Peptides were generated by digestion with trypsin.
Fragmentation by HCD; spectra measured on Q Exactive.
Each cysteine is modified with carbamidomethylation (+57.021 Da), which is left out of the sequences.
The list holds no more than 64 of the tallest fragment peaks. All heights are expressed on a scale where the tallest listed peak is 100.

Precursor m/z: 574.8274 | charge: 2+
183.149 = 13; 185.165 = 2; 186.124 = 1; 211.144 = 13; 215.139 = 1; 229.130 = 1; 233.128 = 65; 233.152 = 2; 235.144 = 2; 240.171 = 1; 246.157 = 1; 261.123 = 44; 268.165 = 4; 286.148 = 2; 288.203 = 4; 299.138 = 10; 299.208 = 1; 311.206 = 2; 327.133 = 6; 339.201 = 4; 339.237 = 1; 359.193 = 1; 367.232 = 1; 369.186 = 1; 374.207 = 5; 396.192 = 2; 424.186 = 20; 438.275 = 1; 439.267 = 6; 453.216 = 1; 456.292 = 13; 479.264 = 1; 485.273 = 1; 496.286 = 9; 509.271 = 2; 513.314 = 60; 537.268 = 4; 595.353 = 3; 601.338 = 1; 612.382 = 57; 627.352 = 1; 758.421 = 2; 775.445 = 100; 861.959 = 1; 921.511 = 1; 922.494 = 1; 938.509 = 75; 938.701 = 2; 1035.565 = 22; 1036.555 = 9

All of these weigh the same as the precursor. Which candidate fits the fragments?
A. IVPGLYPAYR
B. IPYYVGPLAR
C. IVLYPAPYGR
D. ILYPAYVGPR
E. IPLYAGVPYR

Option B: IPYYVGPLAR. Matches among the b and y ions: 2 for A, 10 for B, 1 for C, 2 for D and 3 for E.

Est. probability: 99%
What each peak is:
ion	m/z
a(2)	183.149
b(2)	211.144
y(2)-NH3	229.130
int. PY-CO	233.128
y(2)	246.157
int. PY	261.123
int. GPL	268.165
int. YY-CO	299.138
int. YY	327.133
int. GPLA	339.201
int. VGPL	367.232
b(3)	374.207
int. PYY	424.186
y(4)-NH3	439.267
y(4)	456.292
y(5)-NH3	496.286
y(5)	513.314
b(4)	537.268
y(6)-NH3	595.353
y(6)	612.382
y(7)-NH3	758.421
y(7)	775.445
y(8)	938.509
y(9)	1035.565